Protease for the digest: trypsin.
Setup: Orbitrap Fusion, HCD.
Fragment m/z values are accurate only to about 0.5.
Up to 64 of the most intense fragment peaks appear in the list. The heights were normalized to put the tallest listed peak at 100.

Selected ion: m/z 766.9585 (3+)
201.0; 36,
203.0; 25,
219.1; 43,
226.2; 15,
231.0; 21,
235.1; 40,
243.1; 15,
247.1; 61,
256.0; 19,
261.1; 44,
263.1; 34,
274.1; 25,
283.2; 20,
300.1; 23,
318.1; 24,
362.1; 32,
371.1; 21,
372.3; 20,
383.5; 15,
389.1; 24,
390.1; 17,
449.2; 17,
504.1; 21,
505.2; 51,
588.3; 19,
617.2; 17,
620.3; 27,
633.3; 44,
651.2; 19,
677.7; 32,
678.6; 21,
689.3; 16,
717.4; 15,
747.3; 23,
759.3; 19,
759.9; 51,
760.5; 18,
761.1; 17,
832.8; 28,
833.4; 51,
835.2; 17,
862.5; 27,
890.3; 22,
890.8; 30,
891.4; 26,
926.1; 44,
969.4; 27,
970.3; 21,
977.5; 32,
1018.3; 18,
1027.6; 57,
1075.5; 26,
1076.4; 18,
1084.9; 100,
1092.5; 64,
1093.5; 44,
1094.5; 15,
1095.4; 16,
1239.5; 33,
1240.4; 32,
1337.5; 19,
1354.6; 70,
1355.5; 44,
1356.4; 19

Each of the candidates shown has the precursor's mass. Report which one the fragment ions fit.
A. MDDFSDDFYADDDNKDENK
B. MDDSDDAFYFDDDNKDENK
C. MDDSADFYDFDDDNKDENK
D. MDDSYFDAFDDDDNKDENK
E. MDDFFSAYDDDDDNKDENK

Final answer: C, MDDSADFYDFDDDNKDENK.

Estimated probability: 99%
Annotation: y2 261.1 | y4 505.2 | y5 633.3 | y6 747.3 | y7 862.5 | y8 977.5 | y9 1092.5 | y10 1239.5 | y10^2 620.3 | y11 1354.6 | y11^2 677.7 | y12^2 759.3 | y13^2 832.8 | y14^2 890.8 | y15^2 926.1 | y16^2 969.4 | b2 247.1 | b3 362.1 | b4 449.2 | y2-H2O 243.1 | y11-NH3 1337.5 | b6-H2O 617.2 | a2 219.1 | y18-H2O^2 or y9-NH3 1075.5 | y9 iso1 1093.5 | y10 iso1 1240.4 | y11 iso1 1355.5